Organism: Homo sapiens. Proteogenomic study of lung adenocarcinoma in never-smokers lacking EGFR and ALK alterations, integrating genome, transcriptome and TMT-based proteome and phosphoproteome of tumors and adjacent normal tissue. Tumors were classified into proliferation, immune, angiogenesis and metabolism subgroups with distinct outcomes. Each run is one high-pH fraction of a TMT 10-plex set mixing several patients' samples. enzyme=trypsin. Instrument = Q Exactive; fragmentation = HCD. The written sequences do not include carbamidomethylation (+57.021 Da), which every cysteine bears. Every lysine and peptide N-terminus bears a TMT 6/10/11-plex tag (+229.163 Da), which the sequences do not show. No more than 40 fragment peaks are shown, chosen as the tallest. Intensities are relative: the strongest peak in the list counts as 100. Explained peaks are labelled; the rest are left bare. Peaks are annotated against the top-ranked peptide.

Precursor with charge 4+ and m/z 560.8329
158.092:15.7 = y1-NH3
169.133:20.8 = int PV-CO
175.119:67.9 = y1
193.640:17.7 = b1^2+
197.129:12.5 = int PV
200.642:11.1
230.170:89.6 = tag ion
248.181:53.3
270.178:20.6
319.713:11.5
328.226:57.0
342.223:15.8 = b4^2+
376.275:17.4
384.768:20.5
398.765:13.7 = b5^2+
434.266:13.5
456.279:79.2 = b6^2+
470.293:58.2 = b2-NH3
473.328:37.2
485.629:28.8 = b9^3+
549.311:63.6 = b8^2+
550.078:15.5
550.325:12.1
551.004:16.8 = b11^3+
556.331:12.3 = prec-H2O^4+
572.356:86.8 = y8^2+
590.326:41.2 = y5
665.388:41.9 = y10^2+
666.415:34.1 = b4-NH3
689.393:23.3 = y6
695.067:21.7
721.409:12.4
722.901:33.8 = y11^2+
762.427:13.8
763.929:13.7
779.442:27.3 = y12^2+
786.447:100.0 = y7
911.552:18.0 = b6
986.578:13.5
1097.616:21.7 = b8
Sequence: RTPVIDADKPVSSQLR - high, 99%
PTMs: only the fixed ones
Mass error: -1.3 ppm
Share of listed intensity explained: 73%
Cleavages seen: 9 of 15
Residues the ladder does not order: T2-V4, A7-D8, S12-L15